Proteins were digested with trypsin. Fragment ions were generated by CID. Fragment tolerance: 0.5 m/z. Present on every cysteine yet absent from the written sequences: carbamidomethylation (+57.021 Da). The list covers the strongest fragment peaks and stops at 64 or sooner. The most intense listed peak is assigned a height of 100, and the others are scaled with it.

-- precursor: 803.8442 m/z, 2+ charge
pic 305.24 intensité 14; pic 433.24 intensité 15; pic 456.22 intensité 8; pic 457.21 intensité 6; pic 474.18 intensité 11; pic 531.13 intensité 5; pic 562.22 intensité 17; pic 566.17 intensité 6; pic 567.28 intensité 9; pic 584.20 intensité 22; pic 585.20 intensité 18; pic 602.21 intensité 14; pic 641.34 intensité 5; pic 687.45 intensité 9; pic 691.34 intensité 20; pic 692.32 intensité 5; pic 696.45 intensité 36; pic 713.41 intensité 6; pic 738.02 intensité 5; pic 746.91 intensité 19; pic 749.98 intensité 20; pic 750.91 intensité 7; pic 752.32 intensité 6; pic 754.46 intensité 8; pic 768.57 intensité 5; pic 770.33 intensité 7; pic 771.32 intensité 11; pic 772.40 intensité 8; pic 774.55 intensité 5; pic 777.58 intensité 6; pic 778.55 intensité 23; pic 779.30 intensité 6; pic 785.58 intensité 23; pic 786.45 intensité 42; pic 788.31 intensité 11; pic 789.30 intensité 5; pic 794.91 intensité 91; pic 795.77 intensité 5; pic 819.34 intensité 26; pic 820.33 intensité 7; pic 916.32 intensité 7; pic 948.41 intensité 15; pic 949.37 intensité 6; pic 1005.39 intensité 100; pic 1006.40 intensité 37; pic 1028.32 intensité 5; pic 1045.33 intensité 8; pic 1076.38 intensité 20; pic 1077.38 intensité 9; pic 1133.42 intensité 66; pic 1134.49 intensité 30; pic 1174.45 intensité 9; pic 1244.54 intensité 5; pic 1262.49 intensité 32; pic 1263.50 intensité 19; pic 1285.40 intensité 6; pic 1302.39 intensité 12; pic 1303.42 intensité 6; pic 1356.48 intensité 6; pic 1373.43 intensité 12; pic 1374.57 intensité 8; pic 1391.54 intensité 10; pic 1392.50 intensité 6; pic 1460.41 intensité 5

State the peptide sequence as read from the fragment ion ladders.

The precursor is at m/z 803.8442, its charge is 2+, and its neutral mass is 1605.674 Da.

From the C-terminus, the y series, with water plus one proton (19.018) as its origin:
y? 305.24: +286.22 = an unread stretch
y? 433.24: +128.00 = a gap (could be K/Q, or A + G, in either order)
y? 562.22: +128.98 = E
y? 691.34: +129.12 = E
y? 819.34: +128.00 = K/Q
y? 948.41: +129.07 = E
y? 1005.39: +56.98 = G
y? 1076.38: +70.99 = A
y? 1133.42: +57.04 = G
y? 1262.49: +129.07 = E
y? 1391.54: +129.05 = E
Taking the last y ion from MH+ leaves 215.14 = a gap (could be K/Q + S, or N + T, in either order)

Reading from the N-terminal end, the b series starts at a proton (1.007):
b? 474.18: +473.17 = an unread stretch
b? 531.13: +56.95 = G
b? 602.21: +71.08 = A
b? 788.31: +186.10 = a gap (could be W, or A + D, or E + G, or S + V, in either order)
b? 916.32: +128.01 = K/Q
b? 1045.33: +129.01 = E
b? 1174.45: +129.12 = E
b? 1302.39: +127.94 = a gap (could be K/Q, or A + G, in either order)
b? 1373.43: +71.04 = A
b? 1460.41: +86.98 = S
Spacing between the final b ion and MH+ minus water: 128.26 = K/Q

These singly charged ions give only part of the sequence: [gap 215.14]EEGAGE(K/Q)EE[gap 127.94]AS(K/Q).

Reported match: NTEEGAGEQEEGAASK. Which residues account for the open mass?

NT weighs 215.091, for the gap of 215.14.
GA weighs 128.059, for the gap of 127.94.
Peptide mass: 1605.675 Da (calculated).

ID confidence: very high, 99%
Fragment annotation: y_3 (305.24); y_5 (433.24); b_4-H2O (456.22); b_4 (474.18); b_5 (531.13); y_6 (562.22); y_12 2+ (567.28); b_6-H2O (584.20); b_6 (602.21); b_7-H2O (641.34); y_7 (691.34); y_7 isotope (692.32); y_14 2+ (696.45); y_15 2+ (746.91); b_8-H2O (770.33); b_8-NH3 (771.32); b_8 (788.31); b_8 isotope (789.30); prec-H2O 2+ (794.91); y_8 (819.34); y_8 isotope (820.33); b_9 (916.32); y_9 (948.41); y_9 isotope (949.37); y_10 (1005.39); y_10 isotope (1006.40); b_10-NH3 (1028.32); b_10 (1045.33); y_11 (1076.38); y_11 isotope (1077.38); y_12 (1133.42); y_12 isotope (1134.49); b_11 (1174.45); y_13-H2O (1244.54); y_13 (1262.49); y_13 isotope (1263.50); b_13-NH3 (1285.40); b_13 (1302.39); b_13 isotope (1303.42); b_14-NH3 (1356.48); b_14 (1373.43); b_14 isotope (1374.57); y_14 (1391.54); y_14 isotope (1392.50); b_15 (1460.41)